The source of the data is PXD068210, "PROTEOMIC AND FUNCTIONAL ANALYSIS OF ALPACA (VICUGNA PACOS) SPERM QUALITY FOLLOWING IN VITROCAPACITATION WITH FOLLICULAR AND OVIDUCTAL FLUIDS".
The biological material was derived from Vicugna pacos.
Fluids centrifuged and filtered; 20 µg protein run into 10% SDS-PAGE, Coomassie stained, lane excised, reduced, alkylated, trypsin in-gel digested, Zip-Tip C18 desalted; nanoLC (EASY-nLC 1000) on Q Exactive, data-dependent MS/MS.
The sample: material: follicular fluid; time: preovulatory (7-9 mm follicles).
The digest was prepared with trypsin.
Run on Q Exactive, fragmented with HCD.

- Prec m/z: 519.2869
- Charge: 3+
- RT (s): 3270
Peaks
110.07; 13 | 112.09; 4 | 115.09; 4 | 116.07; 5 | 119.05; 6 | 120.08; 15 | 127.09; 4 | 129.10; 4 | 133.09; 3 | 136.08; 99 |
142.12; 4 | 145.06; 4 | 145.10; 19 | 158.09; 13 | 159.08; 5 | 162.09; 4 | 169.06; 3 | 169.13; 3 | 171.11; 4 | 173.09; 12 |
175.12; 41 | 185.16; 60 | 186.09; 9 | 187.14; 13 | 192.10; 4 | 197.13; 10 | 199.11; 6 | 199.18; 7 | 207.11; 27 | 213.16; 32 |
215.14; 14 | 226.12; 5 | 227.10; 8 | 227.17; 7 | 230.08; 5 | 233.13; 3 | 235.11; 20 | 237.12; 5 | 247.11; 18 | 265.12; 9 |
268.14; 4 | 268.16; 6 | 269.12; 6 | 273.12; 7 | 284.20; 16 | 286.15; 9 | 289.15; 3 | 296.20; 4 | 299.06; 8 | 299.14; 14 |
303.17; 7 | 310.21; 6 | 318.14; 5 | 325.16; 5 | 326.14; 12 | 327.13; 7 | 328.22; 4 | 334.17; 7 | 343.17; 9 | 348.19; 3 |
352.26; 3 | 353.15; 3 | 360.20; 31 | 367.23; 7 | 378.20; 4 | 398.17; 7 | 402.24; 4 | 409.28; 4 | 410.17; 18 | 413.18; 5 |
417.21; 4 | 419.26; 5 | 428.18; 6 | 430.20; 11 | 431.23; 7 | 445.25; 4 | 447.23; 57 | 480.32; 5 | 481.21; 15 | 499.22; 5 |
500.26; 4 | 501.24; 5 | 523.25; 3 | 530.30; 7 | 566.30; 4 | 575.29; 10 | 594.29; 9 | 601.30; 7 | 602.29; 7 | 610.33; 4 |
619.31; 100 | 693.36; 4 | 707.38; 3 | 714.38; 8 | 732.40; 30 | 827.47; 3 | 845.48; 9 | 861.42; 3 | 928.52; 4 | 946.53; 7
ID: LVAYYTLITASGQR
Probability correct: 99%
Modified residues: none
Calculated monoisotopic mass: 1554.8406 Da
Precursor error: -1.1 ppm
Share of listed intensity explained: 76%
From protein: Complement C3 (C3, A0A6I9IV73)
Protein's organism: Vicugna pacos
Neutral mass: 1554.839 Da
Order taken from the database: L1-V2, T9-A10
What each peak is: 175.12 -> y1, 303.17 -> y2, 360.20 -> y3, 447.23 -> y4, 619.31 -> y6, 732.40 -> y7, 845.48 -> y8, 946.53 -> y9, 213.16 -> b2, 284.20 -> b3, 610.33 -> b5, 158.09 -> y1-NH3, 286.15 -> y2-NH3, 343.17 -> y3-NH3, 430.20 -> y4-NH3, 501.24 -> y5-NH3, 601.30 -> y6-H2O, 602.29 -> y6-NH3, 714.38 -> y7-H2O, 827.47 -> y8-H2O, 928.52 -> y9-H2O, 693.36 -> b6-H2O, 185.16 -> a2, 145.06 -> internal-SG, 145.10 -> internal-TA-CO, 159.08 -> internal-AS, 171.11 -> internal-VA, 173.09 -> internal-TA, 186.09 -> internal-GQ, 187.14 -> internal-TL-CO, 197.13 -> internal-TL-H2O, 199.18 -> internal-LI-CO, 207.11 -> internal-AY-CO, 215.14 -> internal-TL, 227.17 -> internal-LI, 235.11 -> internal-AY, 237.12 -> internal-YT-CO, 247.11 -> internal-YT-H2O, 265.12 -> internal-YT, 273.12 -> internal-SGQ, 299.14 -> internal-YY-CO, 310.21 -> internal-TLI-H2O, 327.13 -> internal-YY, 328.22 -> internal-TLI, 334.17 -> internal-VAY, 378.20 -> internal-YTL, 398.17 -> internal-AYY, 410.17 -> internal-YYT-H2O, 428.18 -> internal-YYT, 499.22 -> internal-AYYT, 112.09 -> immonium R-NH3, 136.08 -> immonium Y